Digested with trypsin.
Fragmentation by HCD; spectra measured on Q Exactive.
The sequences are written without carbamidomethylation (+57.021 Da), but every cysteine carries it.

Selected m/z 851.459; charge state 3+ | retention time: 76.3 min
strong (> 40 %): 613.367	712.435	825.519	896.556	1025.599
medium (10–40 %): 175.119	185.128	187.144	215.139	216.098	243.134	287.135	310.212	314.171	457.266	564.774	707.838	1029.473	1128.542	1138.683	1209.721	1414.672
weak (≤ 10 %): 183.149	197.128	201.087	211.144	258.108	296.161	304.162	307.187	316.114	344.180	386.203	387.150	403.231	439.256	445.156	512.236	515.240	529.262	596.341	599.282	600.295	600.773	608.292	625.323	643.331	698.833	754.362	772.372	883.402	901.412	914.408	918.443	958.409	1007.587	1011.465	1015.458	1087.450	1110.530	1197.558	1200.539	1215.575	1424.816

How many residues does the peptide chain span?
It contains 23 residues.

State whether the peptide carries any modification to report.
None.

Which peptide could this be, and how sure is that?
ITIEGEEEQVSQALEAIVPLVER
Confidence: 0.99

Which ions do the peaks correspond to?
{"y5": 613.367, "y6": 712.435, "y8": 896.556, "y7": 825.519, "y9": 1025.599, "y10": 1138.683, "b2": 215.139, "b9": 1029.473, "int IE": 243.134, "b3-H2O": 310.212, "int ALE": 314.171, "int SQ": 216.098, "y1": 175.119, "b10": 1128.542, "y2-NH3": 287.135, "b4": 457.266, "a2": 187.144, "int AL": 185.128, "y11": 1209.721, "b13": 1414.672, "b2-H2O": 197.128, "y5-NH3": 596.341, "y5++": 307.187, "b8": 901.412, "b7": 772.372, "b6": 643.331, "b10-H2O": 1110.530, "int PL": 211.144, "y3-NH3": 386.203, "b9-H2O": 1011.465, "b4-H2O": 439.256, "int EA": 201.087, "b11-H2O": 1197.558, "b8-H2O": 883.402, "y13": 1424.816, "y9-H2O": 1007.587, "int EGE": 316.114, "int PL-CO": 183.149, "y2": 304.162, "int EGEE": 445.156, "int EEQ": 387.150, "b6-H2O": 625.323, "y3": 403.231, "int TIE": 344.180, "b11": 1215.575, "b7-H2O": 754.362, "int EQ": 258.108, "int ALE-H2O": 296.161}

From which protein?
Phosphoglucosamine mutase (glmM, B5Y9E8, Coprothermobacter proteolyticus), residues 422 to 444.

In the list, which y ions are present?
y1, y2, y3, y5, y6, y7, y8, y9, y10, y11 and y13.

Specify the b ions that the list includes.
b2, b4, b6, b7, b8, b9, b10, b11 and b13.

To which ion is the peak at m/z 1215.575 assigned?
Identity of m/z 1215.575: b11 - the first 11 residues (ITIEGEEEQVS), charge 1+.